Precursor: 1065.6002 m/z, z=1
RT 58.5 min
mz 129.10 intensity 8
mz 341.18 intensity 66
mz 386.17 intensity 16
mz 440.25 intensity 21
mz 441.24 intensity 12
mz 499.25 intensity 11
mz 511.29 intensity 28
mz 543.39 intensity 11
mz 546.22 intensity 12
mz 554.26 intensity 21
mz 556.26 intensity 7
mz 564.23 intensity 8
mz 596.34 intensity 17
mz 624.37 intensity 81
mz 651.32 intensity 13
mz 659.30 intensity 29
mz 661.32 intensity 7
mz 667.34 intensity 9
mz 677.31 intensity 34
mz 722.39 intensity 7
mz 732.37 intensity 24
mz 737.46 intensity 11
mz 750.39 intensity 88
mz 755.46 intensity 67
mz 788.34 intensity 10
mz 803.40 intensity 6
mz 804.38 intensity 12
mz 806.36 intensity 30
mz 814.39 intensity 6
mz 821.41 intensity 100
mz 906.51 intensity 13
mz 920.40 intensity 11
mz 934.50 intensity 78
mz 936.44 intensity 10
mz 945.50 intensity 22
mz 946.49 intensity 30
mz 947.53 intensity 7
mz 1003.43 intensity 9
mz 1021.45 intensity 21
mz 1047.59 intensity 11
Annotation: 543.39 -> y5+; 755.46 -> y7+; 651.32 -> b5+; 750.39 -> b6+; 821.41 -> b7+; 934.50 -> b8+; 737.46 -> y7-H2O+; 732.37 -> b6-H2O+; 803.40 -> b7-H2O+; 804.38 -> b7-NH3+; 722.39 -> a6+; 906.51 -> a8+; 1047.59 -> p-H2O+; 341.18 -> PDK internal; 440.25 -> PDKV internal; 511.29 -> PDKVA internal; 624.37 -> PDKVAL internal
Best hit: YFPDKVALL
Conf.: high, 99%
Error: +2.1 ppm | Explained intensity: 65% | Backbone bonds with an ion: 6 of 8 | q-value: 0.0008 | Stretches of unproven order: Y1-F2, P3-D4

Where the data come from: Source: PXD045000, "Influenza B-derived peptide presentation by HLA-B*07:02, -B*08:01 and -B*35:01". organism=Homo sapiens. Sample conditions: strain: C1R.B*35:01; material: B-lymphoblastoid cells; genotype: transfected with HLA-B*35:01; treatment: uninfected; extract: HLA class I peptides immunopurified with W6/32 antibody; fraction: pool 9. These are peptides measured without any protease digest. Instrument of acquisition: Q Exactive.